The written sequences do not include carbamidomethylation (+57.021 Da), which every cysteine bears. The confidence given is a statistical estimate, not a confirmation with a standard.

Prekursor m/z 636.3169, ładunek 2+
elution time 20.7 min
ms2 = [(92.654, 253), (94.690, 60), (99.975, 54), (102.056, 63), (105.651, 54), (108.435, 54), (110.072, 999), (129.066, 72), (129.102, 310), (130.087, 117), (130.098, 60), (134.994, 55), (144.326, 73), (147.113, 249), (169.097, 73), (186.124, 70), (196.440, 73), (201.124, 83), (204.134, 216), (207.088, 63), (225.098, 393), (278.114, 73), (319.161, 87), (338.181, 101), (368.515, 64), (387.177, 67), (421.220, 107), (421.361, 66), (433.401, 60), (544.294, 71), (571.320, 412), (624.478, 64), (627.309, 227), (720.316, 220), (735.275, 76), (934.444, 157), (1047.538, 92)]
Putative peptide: HSITITGQDDGK - 99%
Modifications: none
Theoretical neutral mass: 1270.6153 Da
Matched intensity: 65%
Bonds covered: 6 of 11
Protein match: BAG family molecular chaperone regulator 1 (BAG1, A0A671V950)
Neutral mass: 1270.619 Da
Stretches of unproven order: H1-S2, T4-I5, T6-D9
Matched peaks: 147.113 y1, 204.134 y2, 319.161 y3, 720.316 y7, 934.444 y9, 1047.538 y10, 225.098 b2, 338.181 b3, 129.102 y1-18, 130.087 y1-17, 186.124 y2-18, 207.088 b2-18, 421.220 b4-18, 627.309 p-18^2+, 201.124 int. SI, 110.072 H immonium

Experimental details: Biological source: Sparus aurata. The digest was prepared with trypsin. Mass spectrometer: Q Exactive.